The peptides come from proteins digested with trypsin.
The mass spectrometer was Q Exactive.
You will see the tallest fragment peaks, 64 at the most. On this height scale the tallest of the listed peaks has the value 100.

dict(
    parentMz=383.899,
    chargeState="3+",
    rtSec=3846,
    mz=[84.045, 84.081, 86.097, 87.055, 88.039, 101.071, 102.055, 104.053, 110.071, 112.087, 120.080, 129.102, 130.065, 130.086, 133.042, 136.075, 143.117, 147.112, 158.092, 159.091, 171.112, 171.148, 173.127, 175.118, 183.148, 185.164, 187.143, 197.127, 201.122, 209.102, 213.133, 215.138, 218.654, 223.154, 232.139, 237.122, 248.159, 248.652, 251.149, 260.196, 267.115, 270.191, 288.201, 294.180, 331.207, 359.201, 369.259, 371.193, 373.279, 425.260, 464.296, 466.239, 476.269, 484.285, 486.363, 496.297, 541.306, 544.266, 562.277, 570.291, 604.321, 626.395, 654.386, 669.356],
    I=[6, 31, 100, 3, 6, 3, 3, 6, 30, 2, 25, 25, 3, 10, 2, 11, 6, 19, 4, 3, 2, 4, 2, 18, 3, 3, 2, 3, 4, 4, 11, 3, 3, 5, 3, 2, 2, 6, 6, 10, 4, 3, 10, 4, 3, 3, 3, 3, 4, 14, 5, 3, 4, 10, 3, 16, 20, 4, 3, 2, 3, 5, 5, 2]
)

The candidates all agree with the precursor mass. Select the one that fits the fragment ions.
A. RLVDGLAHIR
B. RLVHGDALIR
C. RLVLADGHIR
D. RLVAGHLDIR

A, namely RLVDGLAHIR.

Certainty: 99%
Peaks accounted for: 86.097 = imm. L/I | 88.039 = imm. D | 110.071 = imm. H | 112.087 = imm. R-NH3 | 143.117 = internal GL-CO | 158.092 = y1-NH3 | 171.112 = internal GL | 175.118 = y1 | 209.102 = internal AH | 213.133 = y3^2+ | 223.154 = internal HI-CO | 248.652 = y4^2+ | 251.149 = internal HI | 270.191 = b2 | 288.201 = y2 | 369.259 = b3 | 425.260 = y3 | 484.285 = b4 | 496.297 = y4 | 541.306 = b5 | 626.395 = a6 | 654.386 = b6